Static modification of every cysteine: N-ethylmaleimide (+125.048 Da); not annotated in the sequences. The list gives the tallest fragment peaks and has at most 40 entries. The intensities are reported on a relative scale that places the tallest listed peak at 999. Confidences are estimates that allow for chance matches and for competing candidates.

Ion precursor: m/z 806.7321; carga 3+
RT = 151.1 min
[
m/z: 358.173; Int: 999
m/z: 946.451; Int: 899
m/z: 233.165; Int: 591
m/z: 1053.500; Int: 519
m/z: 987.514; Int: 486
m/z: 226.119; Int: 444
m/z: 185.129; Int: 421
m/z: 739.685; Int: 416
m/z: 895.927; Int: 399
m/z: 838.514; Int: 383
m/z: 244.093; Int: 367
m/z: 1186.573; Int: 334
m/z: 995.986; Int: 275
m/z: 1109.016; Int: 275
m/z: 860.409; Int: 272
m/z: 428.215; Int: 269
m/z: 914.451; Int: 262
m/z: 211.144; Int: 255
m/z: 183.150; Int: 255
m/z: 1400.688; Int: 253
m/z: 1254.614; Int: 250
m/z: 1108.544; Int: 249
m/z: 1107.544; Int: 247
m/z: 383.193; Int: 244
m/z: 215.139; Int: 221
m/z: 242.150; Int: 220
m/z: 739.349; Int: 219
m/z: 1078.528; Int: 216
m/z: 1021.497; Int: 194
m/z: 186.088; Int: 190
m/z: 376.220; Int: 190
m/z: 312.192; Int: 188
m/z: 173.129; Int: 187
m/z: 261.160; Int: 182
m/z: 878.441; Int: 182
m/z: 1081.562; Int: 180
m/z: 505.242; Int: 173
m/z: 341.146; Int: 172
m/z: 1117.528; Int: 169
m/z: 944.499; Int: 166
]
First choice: ALQDVTADEFHLCM(ox)TILGATK
Estimated probability: 0.90
Elemental formula: C105H168N26O35S2 | Mass error: +5.7 ppm | Intensity explained: 37% | Bond coverage: 8 of 20 | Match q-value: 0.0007 | Protein match: Apoptosis inhibitor 5 homolog (cass, Q9V431) | Position in protein: 184-204 | Measured neutral mass: 2417.174 Da
Peak identities:
- 946.45: y16(2+)
- 1053.50: y18(2+)
- 185.13: b2
- 895.93: y15(2+)
- 995.99: y17(2+)
- 1109.02: y19-17(2+)
- 860.41: y14(2+)
- 428.22: b4
- 914.45: y16-64(2+)
- 242.15: internal LGA
- 1078.53: y9
- 1021.50: y18-64(2+)
- 376.22: y4
- 1117.53: y19(2+)

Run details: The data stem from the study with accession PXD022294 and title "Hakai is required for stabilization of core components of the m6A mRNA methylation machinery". Sample source (organism): Drosophila melanogaster. Sample conditions: strain: S2R+; material: cells; silac mix: Hakai knockdown (heavy) vs lacZ control knockdown (light), forward. Proteolysis: trypsin. These are HCD spectra acquired on Q Exactive Plus.